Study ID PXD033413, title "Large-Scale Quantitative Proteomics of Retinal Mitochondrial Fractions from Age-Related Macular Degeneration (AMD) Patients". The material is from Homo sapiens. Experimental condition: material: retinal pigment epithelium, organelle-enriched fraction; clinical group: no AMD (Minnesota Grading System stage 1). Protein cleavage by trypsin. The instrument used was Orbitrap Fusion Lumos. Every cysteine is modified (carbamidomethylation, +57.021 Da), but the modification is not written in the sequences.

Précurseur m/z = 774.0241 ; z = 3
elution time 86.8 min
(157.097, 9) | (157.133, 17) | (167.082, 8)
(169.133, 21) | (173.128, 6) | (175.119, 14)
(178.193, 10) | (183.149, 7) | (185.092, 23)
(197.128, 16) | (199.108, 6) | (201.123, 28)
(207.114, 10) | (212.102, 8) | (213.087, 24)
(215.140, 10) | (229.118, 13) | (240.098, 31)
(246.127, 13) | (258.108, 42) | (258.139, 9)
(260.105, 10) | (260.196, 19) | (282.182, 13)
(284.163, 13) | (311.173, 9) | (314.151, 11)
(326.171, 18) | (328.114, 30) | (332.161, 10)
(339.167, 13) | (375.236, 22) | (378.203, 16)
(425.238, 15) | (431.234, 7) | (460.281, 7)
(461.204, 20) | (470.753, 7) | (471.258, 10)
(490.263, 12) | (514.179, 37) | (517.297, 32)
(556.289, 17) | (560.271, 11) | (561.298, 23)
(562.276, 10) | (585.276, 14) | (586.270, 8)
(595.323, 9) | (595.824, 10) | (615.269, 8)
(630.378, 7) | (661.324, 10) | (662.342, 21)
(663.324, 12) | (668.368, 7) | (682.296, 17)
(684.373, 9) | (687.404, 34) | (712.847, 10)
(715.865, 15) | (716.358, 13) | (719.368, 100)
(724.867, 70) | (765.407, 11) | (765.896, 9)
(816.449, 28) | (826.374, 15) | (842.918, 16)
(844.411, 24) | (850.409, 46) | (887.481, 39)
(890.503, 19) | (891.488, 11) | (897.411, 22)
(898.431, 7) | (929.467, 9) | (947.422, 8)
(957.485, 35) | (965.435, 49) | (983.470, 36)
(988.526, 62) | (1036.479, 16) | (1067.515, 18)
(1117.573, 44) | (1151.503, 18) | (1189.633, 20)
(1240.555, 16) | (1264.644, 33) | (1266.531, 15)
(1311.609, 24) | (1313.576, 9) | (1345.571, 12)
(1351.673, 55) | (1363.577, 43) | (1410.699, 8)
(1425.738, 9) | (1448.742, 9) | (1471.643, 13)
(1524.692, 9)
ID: MKPDIVCIPDDADMGTADSLR
Posterior probability: 0.99
Modifications: only the fixed ones
Molecular formula: C95H158N26O35S3
Monoisotopic mass: 2319.0545 Da
Explained intensity: 31%
Precursor neutral mass: 2319.050 Da
Stretches of unproven order: M1-V6, S19-L20
Assignments:
175.119  y1+
326.171  int(PDI)
328.114  int(PDD)
375.236  y3+
425.238  int(PDIV)
490.263  y4+
514.179  int(PDDAD)
561.298  y5+
662.342  y6+
682.296  y13++
684.373  b6+
719.368  y7+
844.411  b7+
850.409  y8+
947.422  y9-H2O+
957.485  b8+
965.435  y9+
1036.479  y10+
1151.503  y11+
1266.531  y12+
1345.571  y13-H2O+
1363.577  y13+